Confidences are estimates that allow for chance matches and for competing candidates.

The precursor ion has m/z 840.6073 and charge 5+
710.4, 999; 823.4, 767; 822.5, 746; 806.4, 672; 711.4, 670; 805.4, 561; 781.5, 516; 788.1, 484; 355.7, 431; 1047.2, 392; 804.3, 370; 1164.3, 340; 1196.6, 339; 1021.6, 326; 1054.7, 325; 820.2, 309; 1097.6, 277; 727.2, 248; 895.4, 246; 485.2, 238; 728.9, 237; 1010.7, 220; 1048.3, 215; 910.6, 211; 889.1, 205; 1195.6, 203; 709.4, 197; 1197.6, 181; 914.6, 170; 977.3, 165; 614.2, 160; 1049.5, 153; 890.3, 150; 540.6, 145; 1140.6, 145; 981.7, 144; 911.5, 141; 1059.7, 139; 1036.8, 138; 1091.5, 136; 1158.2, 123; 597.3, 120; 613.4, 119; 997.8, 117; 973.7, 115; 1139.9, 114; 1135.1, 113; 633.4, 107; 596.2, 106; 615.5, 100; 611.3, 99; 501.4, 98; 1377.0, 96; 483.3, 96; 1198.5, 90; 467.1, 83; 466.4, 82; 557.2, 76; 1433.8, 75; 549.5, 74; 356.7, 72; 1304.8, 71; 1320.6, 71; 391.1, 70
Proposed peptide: NPFNKPNIETGENHN[Deamidated]GQSISNENDVKPISIEAPQFYR, 0.40 / NPFNKPNIETGEN[Deamidated]HNGQSISNENDVKPISIEAPQFYR, 0.15 / N[Deamidated]PFNKPNIETGENHNGQSISNENDVKPISIEAPQFYR, 0.10 / NPFN[Deamidated]KPNIETGENHNGQSISNENDVKPISIEAPQFYR, 0.05 / something else, 0.30
Explained peaks (first sequence):
710.4 y5
781.5 y6
355.7 y5^2
1047.2 b19^2
1164.3 b32^3
1196.6 b33^3
1054.7 b9
1097.6 b30^3
485.2 y3
1010.7 y17^2
910.6 y7
889.1 y15^2
1195.6 b11-17
1140.6 b31^3
981.7 b18-18^2
911.5 y7 13C
1059.7 b29^3
613.4 y4
1320.6 y11
391.1 y6^2

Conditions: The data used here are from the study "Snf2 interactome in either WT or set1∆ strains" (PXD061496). Organism: Saccharomyces cerevisiae. Conditions of this sample: material: Snf2-GFP affinity purification; extract: GFP nanobody pull-down, in-gel trypsin digest. For digestion, trypsin was used. Analysis was carried out on Orbitrap Fusion. Fragment masses are of low resolution, good to about 0.5 m/z.